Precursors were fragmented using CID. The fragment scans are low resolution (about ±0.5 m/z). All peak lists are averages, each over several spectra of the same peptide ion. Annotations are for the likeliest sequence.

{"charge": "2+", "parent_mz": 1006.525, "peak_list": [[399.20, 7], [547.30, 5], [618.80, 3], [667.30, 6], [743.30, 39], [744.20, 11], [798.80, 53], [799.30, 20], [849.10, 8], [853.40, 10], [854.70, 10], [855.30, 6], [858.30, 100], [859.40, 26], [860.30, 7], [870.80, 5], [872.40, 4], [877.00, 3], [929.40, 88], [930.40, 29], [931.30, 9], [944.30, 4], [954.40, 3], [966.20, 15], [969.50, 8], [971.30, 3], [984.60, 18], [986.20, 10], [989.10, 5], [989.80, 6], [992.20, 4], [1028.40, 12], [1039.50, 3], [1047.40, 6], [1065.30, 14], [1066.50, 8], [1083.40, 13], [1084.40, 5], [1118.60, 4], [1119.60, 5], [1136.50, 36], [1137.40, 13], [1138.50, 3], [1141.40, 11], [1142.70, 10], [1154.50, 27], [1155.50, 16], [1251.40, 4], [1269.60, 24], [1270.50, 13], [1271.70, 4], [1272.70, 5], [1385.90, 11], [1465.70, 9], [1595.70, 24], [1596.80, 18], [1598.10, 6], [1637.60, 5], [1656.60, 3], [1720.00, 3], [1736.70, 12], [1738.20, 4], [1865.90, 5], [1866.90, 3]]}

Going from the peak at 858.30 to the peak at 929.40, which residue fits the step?
Difference 71.10, in line with alanine (A) (residue mass 71.04).

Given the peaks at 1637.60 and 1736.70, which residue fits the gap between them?
Observed 99.10, residue mass 99.07, matched to valine (V).

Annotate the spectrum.
858.30 [y8+], 929.40 [y9+], 798.80 [y15++], 743.30 [y7+], 1136.50 [b11-H2O+], 930.40 [y9+ 13C], 1154.50 [b11+], 859.40 [y8+ 13C], 1595.70 [y15+], 1269.60 [b12+], 1596.80 [y15+ 13C], 1155.50 [b11+ 13C], 966.20 [b9-H2O+], 1065.30 [b10-H2O+], 1083.40 [b10+], 1270.50 [y12+], 1137.40 [b11-H2O+ 13C], 1736.70 [b17+], 1028.40 [y10+], 1141.40 [y11+], 744.20 [y7+ 13C], 853.40 [b8-H2O+], 854.70 [y16++], 1465.70 [b14+], 1066.50 [b10-H2O+ 13C], 1865.90 [b18+], 1637.60 [b16+], 1084.40 [b10+ 13C], 547.30 [y5+], 1271.70 [y12+ 13C], 1251.40 [b12-H2O+], 1866.90 [b18+ 13C]

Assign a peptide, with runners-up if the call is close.
DTSLPLDELVADPVTAVEK
P(correct): 0.99
Next best: none close

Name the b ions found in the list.
b10, b11, b12, b14, b16, b17 and b18.

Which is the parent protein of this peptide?
Bifunctional protein PutA (putA, P09546), residues 572 to 590.